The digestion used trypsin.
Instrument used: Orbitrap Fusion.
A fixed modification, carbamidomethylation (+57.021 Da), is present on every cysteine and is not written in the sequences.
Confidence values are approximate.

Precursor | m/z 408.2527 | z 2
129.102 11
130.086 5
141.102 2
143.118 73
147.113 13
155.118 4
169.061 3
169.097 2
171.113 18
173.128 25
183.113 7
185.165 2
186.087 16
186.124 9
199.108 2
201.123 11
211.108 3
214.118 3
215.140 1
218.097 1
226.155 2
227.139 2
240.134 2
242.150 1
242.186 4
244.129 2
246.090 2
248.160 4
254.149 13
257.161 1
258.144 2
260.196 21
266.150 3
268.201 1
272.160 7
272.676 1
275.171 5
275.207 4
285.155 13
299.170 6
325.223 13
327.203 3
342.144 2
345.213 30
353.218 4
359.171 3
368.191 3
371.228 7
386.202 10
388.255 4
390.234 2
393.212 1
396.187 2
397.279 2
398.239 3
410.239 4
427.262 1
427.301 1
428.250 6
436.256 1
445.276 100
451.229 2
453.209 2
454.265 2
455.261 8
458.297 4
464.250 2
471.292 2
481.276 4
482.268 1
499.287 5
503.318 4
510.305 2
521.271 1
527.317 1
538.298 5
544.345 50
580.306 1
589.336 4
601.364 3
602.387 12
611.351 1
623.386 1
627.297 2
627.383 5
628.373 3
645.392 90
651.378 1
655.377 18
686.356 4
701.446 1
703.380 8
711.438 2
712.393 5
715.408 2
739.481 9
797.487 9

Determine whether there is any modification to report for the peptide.
Modifications to report: none.

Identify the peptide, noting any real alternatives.
GLTVGQLK
Probability: 0.99

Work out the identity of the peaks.
445.276 y4 | 645.392 y6 | 143.118 a2 | 544.345 y5 | 173.128 TV-CO internal | 260.196 y2 | 171.113 b2 | 186.087 GQ internal | 147.113 y1 | 254.149 b3-H2O | 285.155 VGQ internal | 129.102 y1-H2O | 201.123 TV internal | 386.202 TVGQ internal | 183.113 TV-H2O internal | 272.160 b3 | 371.228 b4 | 299.170 GQL internal | 428.250 b5 | 538.298 b6-H2O | 130.086 y1-NH3 | 627.383 y6-H2O | 353.218 b4-H2O | 388.255 y3 | 410.239 b5-H2O | 242.186 y2-H2O | 398.239 VGQL internal | 258.144 TVG internal | 240.134 TVG-H2O internal | 272.676 y5(2+) | 651.378 b7-H2O | 215.140 LT internal | 242.150 QL internal | 527.317 y5-NH3

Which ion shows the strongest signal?
The ion y4 accounts for m/z 445.276: the last 4 residues (GQLK), charge 1+.

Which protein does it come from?
Large ribosomal subunit protein uL10 (rplJ, A0A0V8S0A6), residues 30 to 37.

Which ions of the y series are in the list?
y1, y2, y3, y4, y5 and y6.

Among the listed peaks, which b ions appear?
b2, b3, b4 and b5.